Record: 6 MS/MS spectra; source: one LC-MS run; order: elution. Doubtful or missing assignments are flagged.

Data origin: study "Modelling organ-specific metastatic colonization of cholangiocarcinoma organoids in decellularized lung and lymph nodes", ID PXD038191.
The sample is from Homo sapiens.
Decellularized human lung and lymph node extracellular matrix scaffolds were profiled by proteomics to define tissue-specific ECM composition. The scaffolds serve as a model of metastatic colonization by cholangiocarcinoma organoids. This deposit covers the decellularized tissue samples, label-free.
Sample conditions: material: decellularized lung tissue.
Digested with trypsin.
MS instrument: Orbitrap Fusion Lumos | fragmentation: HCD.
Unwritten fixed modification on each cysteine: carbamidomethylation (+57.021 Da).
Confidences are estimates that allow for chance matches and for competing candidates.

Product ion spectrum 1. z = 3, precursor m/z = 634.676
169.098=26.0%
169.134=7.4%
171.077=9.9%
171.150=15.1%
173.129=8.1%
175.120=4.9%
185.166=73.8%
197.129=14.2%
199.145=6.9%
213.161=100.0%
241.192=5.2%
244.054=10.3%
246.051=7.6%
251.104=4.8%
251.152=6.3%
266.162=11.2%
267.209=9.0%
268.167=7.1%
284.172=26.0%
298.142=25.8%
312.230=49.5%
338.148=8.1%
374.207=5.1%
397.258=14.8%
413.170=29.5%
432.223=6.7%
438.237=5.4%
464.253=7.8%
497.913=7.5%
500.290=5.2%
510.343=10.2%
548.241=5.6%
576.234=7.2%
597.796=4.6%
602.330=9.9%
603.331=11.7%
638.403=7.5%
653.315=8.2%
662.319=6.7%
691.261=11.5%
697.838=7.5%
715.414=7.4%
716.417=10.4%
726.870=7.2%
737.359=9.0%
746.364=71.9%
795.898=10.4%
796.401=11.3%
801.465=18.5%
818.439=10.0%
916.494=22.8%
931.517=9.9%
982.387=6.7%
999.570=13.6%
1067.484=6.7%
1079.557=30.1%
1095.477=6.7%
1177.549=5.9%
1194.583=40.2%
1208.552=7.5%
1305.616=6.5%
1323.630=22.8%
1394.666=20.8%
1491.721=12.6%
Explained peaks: internal PA 169.098, internal VP-CO 169.134, internal VV-CO 171.150, a2 185.166, internal VP 197.129, internal VV 199.145, b2 213.161, internal LH 251.152, y2-H2O 266.162, internal VPA 268.167, y2 284.172, internal PAE 298.142, b3 312.230, y3 397.258, internal PAEN[+0.9840] 413.170, y4 510.343, internal PAEN[+0.9840]Y 576.234, y9++ 597.796, y5 638.403, y10-H2O++ 653.315, y10++ 662.319, internal PAEN[+0.9840]YD 691.261, y11++ 697.838, y12-H2O++ 737.359, y12++ 746.364, y13++ 795.898, y13++ isotope 796.401, y6 801.465, y7 916.494, y8 1079.557, y9-NH3 1177.549, y9 1194.583, y10-H2O 1305.616, y10 1323.630, y11 1394.666, y12 1491.721
Possible identities:
1. VLVVPAEN[+0.9840]YDYQILHK (99%)
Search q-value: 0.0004
Measured neutral mass: 1901.006 Da

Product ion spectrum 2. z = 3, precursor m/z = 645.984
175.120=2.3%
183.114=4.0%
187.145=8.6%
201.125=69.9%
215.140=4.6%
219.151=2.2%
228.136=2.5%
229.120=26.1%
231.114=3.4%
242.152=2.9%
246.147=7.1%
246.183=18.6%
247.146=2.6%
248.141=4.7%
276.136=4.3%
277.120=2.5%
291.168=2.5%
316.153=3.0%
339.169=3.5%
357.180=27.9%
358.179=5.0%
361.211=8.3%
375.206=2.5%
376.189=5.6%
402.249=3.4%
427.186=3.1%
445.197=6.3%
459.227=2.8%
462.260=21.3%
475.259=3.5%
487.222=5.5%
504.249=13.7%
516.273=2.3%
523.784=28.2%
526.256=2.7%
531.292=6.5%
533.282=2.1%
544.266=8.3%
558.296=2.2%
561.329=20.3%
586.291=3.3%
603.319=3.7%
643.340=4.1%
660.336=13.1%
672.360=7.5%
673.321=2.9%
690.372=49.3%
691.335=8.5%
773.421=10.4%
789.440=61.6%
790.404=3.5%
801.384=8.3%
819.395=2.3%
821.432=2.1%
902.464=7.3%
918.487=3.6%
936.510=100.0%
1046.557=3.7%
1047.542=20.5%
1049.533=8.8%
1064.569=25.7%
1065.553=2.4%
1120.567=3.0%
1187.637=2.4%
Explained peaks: y1 175.120, a2 187.145, b2 215.140, y3 402.249, y4 531.292, a6 558.296, b6 586.291, y5 660.336, y6 773.421, y7 902.464, y8 1049.533, y9 1120.567
Possible identities:
1. TLAGENQ[+0.9840]TAFEIEELNR (60%)
2. TLAGEN[+0.9840]QTAFEIEELNR (30%)
Measured neutral mass: 1934.930 Da

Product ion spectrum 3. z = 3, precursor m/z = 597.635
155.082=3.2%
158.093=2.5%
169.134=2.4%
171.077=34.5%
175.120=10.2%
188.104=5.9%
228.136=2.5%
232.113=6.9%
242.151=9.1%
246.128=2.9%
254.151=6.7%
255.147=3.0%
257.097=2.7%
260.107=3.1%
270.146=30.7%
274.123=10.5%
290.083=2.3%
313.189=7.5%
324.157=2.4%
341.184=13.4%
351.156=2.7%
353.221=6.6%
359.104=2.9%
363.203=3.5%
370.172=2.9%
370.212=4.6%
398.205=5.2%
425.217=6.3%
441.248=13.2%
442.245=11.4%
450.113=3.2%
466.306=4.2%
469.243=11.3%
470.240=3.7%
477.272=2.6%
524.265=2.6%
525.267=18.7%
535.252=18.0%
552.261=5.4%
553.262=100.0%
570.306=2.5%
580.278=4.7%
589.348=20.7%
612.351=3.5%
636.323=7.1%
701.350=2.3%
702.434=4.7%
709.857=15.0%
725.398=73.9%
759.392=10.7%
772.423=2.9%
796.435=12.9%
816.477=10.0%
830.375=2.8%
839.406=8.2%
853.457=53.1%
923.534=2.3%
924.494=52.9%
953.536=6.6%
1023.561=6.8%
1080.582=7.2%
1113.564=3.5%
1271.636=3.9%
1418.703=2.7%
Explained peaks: y1-NH3 158.093, y1 175.120, a2 246.128, b2 274.123, y8++ 477.272, y5 589.348, y11++ 636.323, y12-NH3++ 701.350, y6 702.434, y12++ 709.857, y13++ 759.392, y7 816.477, y14++ 839.406, y8 953.536, y9 1113.564, y11 1271.636, y12 1418.703
Possible identities:
1. ICVFGTCHNLPGLFR (99%)
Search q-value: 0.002
Measured neutral mass: 1789.883 Da

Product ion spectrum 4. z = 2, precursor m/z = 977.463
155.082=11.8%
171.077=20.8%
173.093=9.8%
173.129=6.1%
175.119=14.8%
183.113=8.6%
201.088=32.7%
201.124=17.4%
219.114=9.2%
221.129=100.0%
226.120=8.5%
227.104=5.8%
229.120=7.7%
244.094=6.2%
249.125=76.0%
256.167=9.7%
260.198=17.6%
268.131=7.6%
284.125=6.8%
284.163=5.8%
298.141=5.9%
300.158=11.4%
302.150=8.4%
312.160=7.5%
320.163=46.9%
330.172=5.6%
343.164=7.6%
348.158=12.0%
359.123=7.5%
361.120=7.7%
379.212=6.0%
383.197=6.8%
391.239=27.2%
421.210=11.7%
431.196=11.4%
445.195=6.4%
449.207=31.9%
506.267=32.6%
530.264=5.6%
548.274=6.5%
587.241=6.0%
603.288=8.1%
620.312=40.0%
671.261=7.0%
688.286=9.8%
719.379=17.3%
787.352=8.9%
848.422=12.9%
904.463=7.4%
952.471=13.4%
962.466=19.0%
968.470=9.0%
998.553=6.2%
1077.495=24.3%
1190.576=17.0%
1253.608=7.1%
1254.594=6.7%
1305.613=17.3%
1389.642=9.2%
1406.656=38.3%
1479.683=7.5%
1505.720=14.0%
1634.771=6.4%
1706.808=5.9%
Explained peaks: internal AE-CO 173.093, internal VT-CO 173.129, internal VT-H2O 183.113, internal AE 201.088, internal VT 201.124, internal FA 219.114, a2 221.129, internal EV 229.120, internal NE 244.094, b2 249.125, y2 260.198, internal AEV 300.158, b3-H2O 302.150, b3 320.163, internal LDN 343.164, internal FAE 348.158, internal DNE 359.123, internal NN[+0.9840]M 361.120, y3 391.239, a4 421.210, b4-H2O 431.196, internal EVTD 445.195, b4 449.207, y4 506.267, b5-H2O 530.264, b5 548.274, y5-NH3 603.288, y5 620.312, y6 719.379, y7 848.422, y8 962.466, y9 1077.495, y10 1190.576, y11 1305.613, y12 1406.656, y13 1505.720, y14 1634.771
Possible identities:
1. TFAEVTDLDNEVNN[+0.9840]MLK (98%)
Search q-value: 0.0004
Measured neutral mass: 1952.911 Da

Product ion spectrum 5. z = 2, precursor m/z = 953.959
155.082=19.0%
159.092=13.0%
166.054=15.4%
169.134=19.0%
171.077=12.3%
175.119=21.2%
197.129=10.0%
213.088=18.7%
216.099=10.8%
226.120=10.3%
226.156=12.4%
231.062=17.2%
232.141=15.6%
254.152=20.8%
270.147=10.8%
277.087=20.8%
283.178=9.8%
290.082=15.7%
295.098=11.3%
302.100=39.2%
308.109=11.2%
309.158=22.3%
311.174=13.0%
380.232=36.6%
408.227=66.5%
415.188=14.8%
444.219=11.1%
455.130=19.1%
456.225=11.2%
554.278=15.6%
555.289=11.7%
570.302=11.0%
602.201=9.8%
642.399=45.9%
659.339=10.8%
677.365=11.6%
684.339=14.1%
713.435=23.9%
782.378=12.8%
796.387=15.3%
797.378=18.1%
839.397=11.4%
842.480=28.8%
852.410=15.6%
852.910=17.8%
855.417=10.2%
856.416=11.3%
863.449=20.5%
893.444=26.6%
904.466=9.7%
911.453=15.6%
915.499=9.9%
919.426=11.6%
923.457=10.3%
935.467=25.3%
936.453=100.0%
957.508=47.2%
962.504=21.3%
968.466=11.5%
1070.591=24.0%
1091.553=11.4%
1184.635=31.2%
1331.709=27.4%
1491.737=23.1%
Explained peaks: y1 175.119, internal APG 226.120, b2 231.062, b3 302.100, b4 415.188, y6 642.399, y7 713.435, y8 842.480, y9 957.508, y10 1070.591, y11 1184.635, y12 1331.709, y13 1491.737
Possible identities:
1. DDALCFNIDEAPGTVLR selected as M+1 (99%)
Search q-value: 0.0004
Measured neutral mass: 1905.903 Da (M+1 peak)

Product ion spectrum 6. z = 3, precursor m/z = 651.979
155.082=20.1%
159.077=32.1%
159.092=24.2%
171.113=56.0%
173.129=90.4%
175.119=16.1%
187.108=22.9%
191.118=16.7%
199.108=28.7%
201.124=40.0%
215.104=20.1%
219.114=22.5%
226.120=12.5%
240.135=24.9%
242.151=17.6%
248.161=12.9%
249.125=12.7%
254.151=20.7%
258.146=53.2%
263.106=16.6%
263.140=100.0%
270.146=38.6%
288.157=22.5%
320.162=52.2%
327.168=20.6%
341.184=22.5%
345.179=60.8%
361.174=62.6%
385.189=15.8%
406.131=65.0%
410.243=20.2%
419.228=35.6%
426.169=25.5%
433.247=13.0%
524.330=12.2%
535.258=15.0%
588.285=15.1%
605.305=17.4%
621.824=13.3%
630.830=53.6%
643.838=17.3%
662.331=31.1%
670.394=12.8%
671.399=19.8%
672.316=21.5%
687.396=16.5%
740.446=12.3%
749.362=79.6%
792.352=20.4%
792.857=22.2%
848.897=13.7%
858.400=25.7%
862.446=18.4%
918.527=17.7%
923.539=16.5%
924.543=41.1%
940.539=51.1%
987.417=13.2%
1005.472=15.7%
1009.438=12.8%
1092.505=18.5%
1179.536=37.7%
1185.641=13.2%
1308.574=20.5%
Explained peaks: b2 159.077, immonium W 159.092, b3-H2O 240.135, b3 258.146, b5-H2O 410.243, y4 535.258, y5 672.316, y13++ 792.352, y13++ isotope 792.857, y14++ 848.897, y6 858.400, b9 862.446, y7 1005.472, y8 1092.505, y9 1179.536, y10 1308.574
Possible identities:
1. TGVLGAFESSFWHMQEK (99%)
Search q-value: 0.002
Measured neutral mass: 1952.915 Da